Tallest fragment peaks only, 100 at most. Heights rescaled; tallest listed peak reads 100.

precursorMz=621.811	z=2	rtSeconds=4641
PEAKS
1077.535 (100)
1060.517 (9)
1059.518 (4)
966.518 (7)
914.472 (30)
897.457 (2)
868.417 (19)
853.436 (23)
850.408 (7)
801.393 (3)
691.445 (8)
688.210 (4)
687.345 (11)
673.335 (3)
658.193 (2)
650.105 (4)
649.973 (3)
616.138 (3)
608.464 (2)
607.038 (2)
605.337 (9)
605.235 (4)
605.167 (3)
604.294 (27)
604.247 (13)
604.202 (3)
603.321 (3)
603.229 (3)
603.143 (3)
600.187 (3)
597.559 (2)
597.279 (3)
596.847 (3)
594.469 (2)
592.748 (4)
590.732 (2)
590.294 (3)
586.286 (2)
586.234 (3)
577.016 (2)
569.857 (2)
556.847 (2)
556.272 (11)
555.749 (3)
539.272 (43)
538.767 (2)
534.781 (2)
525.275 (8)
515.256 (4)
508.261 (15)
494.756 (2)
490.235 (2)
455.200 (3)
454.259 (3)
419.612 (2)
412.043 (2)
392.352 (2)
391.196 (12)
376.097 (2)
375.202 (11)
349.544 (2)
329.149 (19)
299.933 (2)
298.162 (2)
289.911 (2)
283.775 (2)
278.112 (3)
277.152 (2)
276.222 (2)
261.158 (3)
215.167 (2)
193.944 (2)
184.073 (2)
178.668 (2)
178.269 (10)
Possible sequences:
#1 LFNPNTNLYF, 99%
Modifications: none
Theoretical neutral mass: 1241.6081 Da
Intensity explained: 45%
Organism: Homo sapiens
Measured neutral mass: 1241.607 Da
Matched peaks:
1077.54: b_9
914.47: b_8
868.42: y_7
329.15: y_2
391.20: int. NLY
375.20: b_3
687.35: b_6
556.27: y_4
1060.52: b_9-NH3
850.41: y_7-H2O
1059.52: b_9-H2O
261.16: b_2
801.39: b_7
277.15: int. LY

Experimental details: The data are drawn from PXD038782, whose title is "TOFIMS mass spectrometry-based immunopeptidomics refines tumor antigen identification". This one is from Homo sapiens. Recorded for this sample: extract: HLA ligand immunoaffinity purification; method: Orbitrap Fusion Lumos DDA. A protease was not used on the sample before the peptides were measured. Fragmentation was carried out by CID.